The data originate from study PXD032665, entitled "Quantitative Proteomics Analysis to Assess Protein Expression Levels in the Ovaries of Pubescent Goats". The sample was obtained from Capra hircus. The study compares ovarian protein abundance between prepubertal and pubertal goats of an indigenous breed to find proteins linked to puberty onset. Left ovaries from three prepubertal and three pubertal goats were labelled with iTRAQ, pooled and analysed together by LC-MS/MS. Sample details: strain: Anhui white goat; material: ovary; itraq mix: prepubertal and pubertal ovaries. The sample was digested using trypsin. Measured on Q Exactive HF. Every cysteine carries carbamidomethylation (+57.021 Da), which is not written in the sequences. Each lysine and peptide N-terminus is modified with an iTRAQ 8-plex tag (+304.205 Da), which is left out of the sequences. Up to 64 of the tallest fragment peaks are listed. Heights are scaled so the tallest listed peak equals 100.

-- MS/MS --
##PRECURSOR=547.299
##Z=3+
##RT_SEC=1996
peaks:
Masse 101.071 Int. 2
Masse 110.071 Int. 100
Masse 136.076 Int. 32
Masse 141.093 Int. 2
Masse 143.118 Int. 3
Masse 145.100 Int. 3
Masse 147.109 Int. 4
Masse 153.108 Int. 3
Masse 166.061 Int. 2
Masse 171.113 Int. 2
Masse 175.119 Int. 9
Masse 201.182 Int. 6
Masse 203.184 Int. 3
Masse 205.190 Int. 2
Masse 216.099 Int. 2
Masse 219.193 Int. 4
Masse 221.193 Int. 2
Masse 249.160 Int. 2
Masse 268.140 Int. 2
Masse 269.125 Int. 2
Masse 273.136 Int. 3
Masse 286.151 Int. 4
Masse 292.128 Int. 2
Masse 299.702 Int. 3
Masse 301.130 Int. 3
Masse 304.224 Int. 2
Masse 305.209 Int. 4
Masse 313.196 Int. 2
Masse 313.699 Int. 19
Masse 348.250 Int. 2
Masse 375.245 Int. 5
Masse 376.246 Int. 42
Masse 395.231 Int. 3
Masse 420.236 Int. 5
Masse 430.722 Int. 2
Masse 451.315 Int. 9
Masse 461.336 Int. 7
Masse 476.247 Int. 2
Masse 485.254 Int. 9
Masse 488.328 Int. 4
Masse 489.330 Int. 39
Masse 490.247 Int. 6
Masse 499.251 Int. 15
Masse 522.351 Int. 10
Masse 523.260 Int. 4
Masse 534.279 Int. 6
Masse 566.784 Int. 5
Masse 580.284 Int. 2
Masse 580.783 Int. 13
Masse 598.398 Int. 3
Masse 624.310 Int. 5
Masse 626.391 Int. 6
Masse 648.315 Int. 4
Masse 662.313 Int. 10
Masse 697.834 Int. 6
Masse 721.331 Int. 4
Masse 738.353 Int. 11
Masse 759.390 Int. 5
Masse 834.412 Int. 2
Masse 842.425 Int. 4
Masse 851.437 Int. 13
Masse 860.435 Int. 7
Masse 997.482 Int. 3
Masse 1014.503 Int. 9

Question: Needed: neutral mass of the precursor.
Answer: It is 1638.875 Da, since (m/z − 1.00728) × 3 gives that value.

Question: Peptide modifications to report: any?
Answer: No, nothing to report.

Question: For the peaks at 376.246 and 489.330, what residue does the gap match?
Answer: With a residue mass of 113.084, leucine or isoleucine (L/I) matches the gap of 113.084.

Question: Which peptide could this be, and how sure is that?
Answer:
- AIHYLNTGYQR, 99%

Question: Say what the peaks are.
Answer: 101.07: Imm-Q, 110.07: Imm-H, 136.08: Imm-Y, 175.12: y1, 216.10: int(NT), 273.14: int(HY-CO), 286.15: y2-NH3, 292.13: int(YQ), 301.13: int(HY), 313.70: b3++, 348.25: a1, 376.25: b1, 395.23: b4++, 461.34: a2, 489.33: b2, 523.26: y4, 598.40: a3, 624.31: y5, 626.39: b3, 721.33: y6-NH3, 738.35: y6, 834.41: y7-NH3, 851.44: y7, 997.48: y8-NH3, 1014.50: y8

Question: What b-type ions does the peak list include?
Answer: b1, b2, b3 and b4.